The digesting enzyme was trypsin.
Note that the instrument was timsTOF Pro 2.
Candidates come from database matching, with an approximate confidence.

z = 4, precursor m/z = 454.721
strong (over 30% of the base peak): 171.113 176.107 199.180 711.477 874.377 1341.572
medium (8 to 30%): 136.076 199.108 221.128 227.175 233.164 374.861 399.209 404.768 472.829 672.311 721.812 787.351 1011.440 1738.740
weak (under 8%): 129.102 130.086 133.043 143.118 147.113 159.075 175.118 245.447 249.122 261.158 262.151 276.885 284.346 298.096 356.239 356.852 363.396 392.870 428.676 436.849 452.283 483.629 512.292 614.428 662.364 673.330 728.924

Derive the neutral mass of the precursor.
A neutral mass of 1814.855 Da follows from (m/z − 1.00728) × 4.

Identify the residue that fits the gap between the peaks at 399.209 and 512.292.
A gap of 113.083 fits leucine or isoleucine (L/I), residue mass 113.084.

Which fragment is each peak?
| m/z | ion |
|---|---|
| 175.12 | y1 +R |
| 262.15 | y2 +S |
| 399.21 | y3 +H |
| 512.29 | y4 +L |
| 787.35 | y6 +DC(cam) |
| 874.38 | y7 +S |
| 1011.44 | y8 +H |
| 1341.57 | y11 +GLC(cam) |
| 721.81 | y12++ +T |
| 227.18 | b2 +IL |
| 199.18 | a2 |
| 133.04 | Imm-C(cam) |

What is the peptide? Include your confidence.
  ILFTGLC(cam)HSDC(cam)LHSR (confidence 0.99)

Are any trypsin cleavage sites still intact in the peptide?
Missed sites: 0.

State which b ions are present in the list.
b2.

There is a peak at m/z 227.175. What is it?
Peak m/z 227.175 -> b2: the first 2 residues (IL), charge 1+.